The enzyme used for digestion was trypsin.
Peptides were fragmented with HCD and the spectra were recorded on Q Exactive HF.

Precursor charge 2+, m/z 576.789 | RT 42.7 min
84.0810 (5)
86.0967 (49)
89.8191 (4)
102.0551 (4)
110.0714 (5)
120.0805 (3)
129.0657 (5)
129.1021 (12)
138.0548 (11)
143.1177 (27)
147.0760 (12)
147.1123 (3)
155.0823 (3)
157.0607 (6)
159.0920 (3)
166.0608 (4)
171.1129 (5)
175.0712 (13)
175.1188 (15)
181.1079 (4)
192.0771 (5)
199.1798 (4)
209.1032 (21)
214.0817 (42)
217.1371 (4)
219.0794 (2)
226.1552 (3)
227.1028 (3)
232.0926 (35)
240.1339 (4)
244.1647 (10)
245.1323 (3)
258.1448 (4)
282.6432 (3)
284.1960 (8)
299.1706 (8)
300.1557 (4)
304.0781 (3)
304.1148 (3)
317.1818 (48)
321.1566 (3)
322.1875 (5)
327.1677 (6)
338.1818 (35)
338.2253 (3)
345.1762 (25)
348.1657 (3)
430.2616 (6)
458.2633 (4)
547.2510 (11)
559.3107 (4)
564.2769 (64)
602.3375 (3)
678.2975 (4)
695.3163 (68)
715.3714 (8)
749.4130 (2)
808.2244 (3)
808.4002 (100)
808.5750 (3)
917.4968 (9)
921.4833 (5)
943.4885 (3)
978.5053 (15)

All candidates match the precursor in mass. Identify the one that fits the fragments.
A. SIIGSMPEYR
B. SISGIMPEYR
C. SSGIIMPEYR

Answer: C
Matched b and y ions per candidate: 6 for A, 8 for B and 12 for C.

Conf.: firm, 99%
Peak identities: 808.4002: y6; 695.3163: y5; 564.2769: y4; 86.0967: immonium L/I; 317.1818: a4; 214.0817: b3-H2O; 232.0926: b3; 338.1818: y2; 143.1177: int. GI-CO; 345.1762: b4; 175.1188: y1; 978.5053: y8; 175.0712: b2; 147.0760: a2; 547.2510: y4-NH3; 284.1960: int. GII; 327.1677: b4-H2O; 157.0607: b2-H2O; 171.1129: int. GI; 921.4833: y7; 102.0551: immonium E; 240.1339: int. SGI-H2O; 458.2633: b5; 258.1448: int. SGI; 217.1371: int. IM-CO; 245.1323: int. IM; 227.1028: int. PE; 348.1657: y5++; 321.1566: y2-NH3